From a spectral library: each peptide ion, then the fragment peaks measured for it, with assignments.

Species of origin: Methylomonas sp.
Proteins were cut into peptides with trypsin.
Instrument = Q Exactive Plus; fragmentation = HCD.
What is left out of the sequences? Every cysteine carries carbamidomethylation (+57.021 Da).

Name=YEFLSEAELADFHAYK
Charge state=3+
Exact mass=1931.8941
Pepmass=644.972
136.076 [1000] <immonium Y>
120.081 [494] <immonium F>
265.119 [468] <a2>
293.113 [344] <b2>
110.072 [197] <immonium H>
233.165 [188] <internal FL-CO>
851.405 [159] <y7>
290.153 [153]
129.103 [151] <y1-H2O>
102.055 [146] <immonium E>
147.113 [143] <y1>
261.159 [117] <internal FL>
217.082 [117] <internal SE>
113.071 [114]
964.493 [112] <y8>
175.119 [110]
665.341 [110] <y5>
143.118 [100]
471.199 [96] <internal ADFH>
780.368 [96] <y6>
202.086 [95]
201.087 [92] <internal EA>
201.124 [87] <internal LS>
130.087 [86] <y1-NH3>
288.118 [84] <internal SEA>
673.365 [82]
518.277 [81] <y4>
440.180 [76] <b3>
189.087 [75] <internal SE-CO>
1164.573 [74] <y10>
101.072 [71]
971.577 [63]
1093.536 [62] <y9>
244.166 [62]
381.215 [61] <y3>
542.231 [60]
310.178 [60] <y2>
183.113 [59] <internal LS-H2O>
1380.661 [59] <y12>
226.155 [57]
215.139 [57] <internal EL-CO>
211.144 [56]
356.171 [55] <internal FHA>
173.129 [53] <internal LS-CO>
771.507 [52]
197.129 [50]
400.161 [50] <internal DFH>
655.322 [49]
229.119 [48]
249.123 [47] <internal EF-CO>
204.134 [47]
243.133 [47] <internal EL>
786.450 [47]
229.094 [43]
277.117 [42] <internal EF>
209.104 [42] <internal HA>
119.049 [42]
933.513 [41]
183.149 [40]
560.277 [40]
173.093 [39] <internal EA-CO>
187.144 [39]
185.165 [39]
167.094 [39]
157.134 [38] <internal LA-CO>
185.129 [38] <internal LA>
784.356 [38]
159.092 [38]
199.181 [37]
312.153 [37]
169.134 [37]
285.136 [37] <internal FH>
417.164 [37] <internal SEAE>
242.150 [36]
448.277 [35]
276.167 [35]
1165.552 [34]
200.140 [34]
177.103 [33]
186.088 [33]
199.072 [33] <internal SE-H2O>
705.299 [33]
1094.526 [33]
584.283 [32]
443.208 [32]
210.026 [31]
314.173 [31] <internal AEL>
228.135 [31]
317.219 [31]
1381.619 [30]
318.149 [30]
171.150 [29]
627.323 [29]
158.093 [28]
234.145 [28]
212.104 [28]
213.160 [27]
300.157 [27] <internal LAD>
213.088 [27]
530.250 [27]
//
Certainty: 99%